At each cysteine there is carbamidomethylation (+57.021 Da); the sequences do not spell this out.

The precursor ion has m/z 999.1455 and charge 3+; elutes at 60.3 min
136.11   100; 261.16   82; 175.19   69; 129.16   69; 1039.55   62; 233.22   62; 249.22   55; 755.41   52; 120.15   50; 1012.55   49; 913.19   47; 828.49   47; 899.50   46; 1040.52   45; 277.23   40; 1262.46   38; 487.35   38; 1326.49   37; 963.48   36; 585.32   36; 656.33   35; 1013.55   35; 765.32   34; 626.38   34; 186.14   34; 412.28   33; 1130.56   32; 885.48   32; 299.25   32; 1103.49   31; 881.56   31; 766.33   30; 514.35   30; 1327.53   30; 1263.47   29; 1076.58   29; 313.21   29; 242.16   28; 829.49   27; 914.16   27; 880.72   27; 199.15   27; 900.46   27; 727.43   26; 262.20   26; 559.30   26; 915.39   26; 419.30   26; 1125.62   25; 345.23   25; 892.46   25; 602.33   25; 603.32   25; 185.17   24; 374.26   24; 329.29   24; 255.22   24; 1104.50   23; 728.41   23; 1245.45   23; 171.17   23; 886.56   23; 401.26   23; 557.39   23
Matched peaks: 175.19 -> y1; 345.23 -> y3; 892.46 -> y8; 963.48 -> y9; 1076.58 -> y10; 585.32 -> b5; 656.33 -> b6; 755.41 -> b7; 1130.56 -> b10; 1245.45 -> b11; 1326.49 -> b24++; 727.43 -> a7
Proposed peptide: VERAEAVCSQDAM(ox)DDIILASDVVM(ox)VAR
Reliability: fairly high, 90%
Other possibilities: none in contention
Mods: oxidation on M13 and oxidation on M24
Share of listed intensity explained: 19%
Backbone bonds with an ion: 10 of 26
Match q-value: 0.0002
Species: Escherichia coli
Neutral mass: 2994.415 Da

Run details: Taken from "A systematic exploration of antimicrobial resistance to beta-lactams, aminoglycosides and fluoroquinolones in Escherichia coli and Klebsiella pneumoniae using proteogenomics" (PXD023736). The origin of the sample is Escherichia coli. Experimental condition: material: cell pellet; medium: Mueller-Hinton II broth; time: overnight culture. Digestion: trypsin. Acquired on Orbitrap Fusion Lumos with HCD. Fragment m/z values are accurate only to about 0.5.